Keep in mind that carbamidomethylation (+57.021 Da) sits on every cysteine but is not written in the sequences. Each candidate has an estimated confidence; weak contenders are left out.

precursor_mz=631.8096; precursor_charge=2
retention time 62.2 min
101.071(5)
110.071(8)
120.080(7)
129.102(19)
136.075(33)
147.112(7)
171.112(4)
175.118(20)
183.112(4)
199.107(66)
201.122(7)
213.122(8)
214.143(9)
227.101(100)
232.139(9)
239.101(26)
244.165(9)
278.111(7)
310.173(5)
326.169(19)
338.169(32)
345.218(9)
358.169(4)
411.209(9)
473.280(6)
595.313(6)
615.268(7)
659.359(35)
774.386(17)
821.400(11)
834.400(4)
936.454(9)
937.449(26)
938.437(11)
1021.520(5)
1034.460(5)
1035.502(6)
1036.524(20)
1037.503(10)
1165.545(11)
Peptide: PEVYN[Deamidated]WQLGR
Conf.: 99%
Close rivals: -
Molecular formula: C58H83N15O17; Calculated mass: 1261.6091 Da; Share of listed intensity explained: 59%; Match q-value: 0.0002; Observed mass: 1261.605 Da; Residues whose order the peaks leave open: P1-E2, Q7-L8
Assignments: imm Q 101.071, imm Y 136.075, int LG 171.112, y1 175.118, a2 199.107, b2 227.101, y2 232.139, b3 326.169, y4 473.280, y5 659.359, y6 774.386, y7 937.449, y8 1036.524

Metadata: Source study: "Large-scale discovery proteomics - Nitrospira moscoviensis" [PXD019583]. Source organism: Nitrospira moscoviensis. The sample: run type: fraction series; strain: M-1; genome: NZ_CP011801.1; material: cells; medium: NOB mineral salts medium with nitrite; setting: membrane bioreactor, steady state; extract: soluble protein fraction, high pH reversed-phase fractionated; fraction: high pH fraction 4. Digestion enzyme: trypsin. Spectra from Q Exactive.